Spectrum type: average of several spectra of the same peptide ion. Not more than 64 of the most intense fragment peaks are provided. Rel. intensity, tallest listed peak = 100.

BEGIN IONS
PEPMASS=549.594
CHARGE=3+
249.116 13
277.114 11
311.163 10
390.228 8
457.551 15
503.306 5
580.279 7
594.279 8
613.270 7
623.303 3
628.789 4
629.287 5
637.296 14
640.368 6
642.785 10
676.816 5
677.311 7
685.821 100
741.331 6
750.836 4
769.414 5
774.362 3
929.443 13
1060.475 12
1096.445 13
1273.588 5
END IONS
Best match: FEPNVMC(+57.02)EHIDKK - 0.99
Modifications: carbamidomethylation on C7; Molecular formula: C71H111N19O22S2; Theoretical neutral mass: 1645.7592 Da; Order taken from the database: F1-E2, D11-K12
Peak annotations:
| m/z | ion |
|---|---|
| 249.116 | a2+ |
| 277.114 | b2+ |
| 311.163 | internal PNV |
| 390.228 | y3+ |
| 457.551 | y11+++ |
| 503.306 | y4+ |
| 580.279 | y9++ |
| 628.789 | y10-NH3++ |
| 629.287 | y10-NH3++ 13C |
| 637.296 | y10++ |
| 640.368 | y5+ |
| 676.816 | y11-H2O++ |
| 677.311 | y11-NH3++ |
| 685.821 | y11++ |
| 741.331 | y12-H2O++ |
| 750.836 | b12++ |
| 769.414 | y6+ |
| 929.443 | y7+ |
| 1060.475 | y8+ |
| 1273.588 | y10+ |

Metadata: The sample under study is from Zea mays. MS2 fragmentation method: CID.